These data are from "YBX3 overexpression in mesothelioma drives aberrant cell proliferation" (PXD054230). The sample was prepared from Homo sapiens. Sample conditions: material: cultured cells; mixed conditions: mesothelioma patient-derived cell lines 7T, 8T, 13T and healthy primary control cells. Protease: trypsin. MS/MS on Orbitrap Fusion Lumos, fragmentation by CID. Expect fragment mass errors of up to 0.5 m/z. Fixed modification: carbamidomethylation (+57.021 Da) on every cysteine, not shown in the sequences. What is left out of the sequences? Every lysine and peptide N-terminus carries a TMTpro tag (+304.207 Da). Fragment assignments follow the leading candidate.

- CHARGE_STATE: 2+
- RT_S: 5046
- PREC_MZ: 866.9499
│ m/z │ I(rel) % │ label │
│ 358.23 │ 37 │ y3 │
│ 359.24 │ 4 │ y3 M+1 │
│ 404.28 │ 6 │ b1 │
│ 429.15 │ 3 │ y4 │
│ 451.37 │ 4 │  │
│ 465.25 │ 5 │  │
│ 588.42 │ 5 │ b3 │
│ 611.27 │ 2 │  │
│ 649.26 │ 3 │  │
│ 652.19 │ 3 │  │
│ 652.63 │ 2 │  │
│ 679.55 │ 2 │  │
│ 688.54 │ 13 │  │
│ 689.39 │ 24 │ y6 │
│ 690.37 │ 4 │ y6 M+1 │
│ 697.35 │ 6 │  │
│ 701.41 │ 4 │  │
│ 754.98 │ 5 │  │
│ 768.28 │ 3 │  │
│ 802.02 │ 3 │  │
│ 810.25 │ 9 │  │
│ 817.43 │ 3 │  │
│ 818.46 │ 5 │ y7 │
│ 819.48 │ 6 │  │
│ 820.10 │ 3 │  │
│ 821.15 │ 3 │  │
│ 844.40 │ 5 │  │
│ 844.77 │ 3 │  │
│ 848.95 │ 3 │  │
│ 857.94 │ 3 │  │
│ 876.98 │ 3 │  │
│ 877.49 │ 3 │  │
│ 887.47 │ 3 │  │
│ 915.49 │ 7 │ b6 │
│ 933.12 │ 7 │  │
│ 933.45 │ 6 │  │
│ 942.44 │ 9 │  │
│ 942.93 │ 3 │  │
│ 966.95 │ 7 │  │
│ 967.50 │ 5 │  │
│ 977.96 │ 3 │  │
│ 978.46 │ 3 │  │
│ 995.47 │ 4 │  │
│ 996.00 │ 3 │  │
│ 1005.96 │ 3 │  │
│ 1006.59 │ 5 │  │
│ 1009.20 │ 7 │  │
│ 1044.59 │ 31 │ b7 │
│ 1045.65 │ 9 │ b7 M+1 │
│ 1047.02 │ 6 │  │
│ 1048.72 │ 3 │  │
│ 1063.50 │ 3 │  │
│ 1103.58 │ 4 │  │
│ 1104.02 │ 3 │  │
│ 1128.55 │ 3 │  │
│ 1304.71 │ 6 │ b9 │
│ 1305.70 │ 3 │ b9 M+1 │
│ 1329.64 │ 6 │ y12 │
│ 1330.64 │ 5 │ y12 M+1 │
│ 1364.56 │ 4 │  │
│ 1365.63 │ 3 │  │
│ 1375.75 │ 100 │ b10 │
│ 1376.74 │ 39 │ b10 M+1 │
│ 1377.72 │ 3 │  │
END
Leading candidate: VPSPTEEPYAPEL
Confidence in the match: 99%
Molecular formula: C73[13C]7H122N14[15N]2O26
Theoretical neutral mass: 1731.8892 Da
Precursor error: -2.3 ppm
Share of listed intensity explained: 59%
Cleavages seen: 6 of 12
Protein match: Molybdate-anion transporter (MFSD5, Q6N075)
Location: 438-450
Organism: Homo sapiens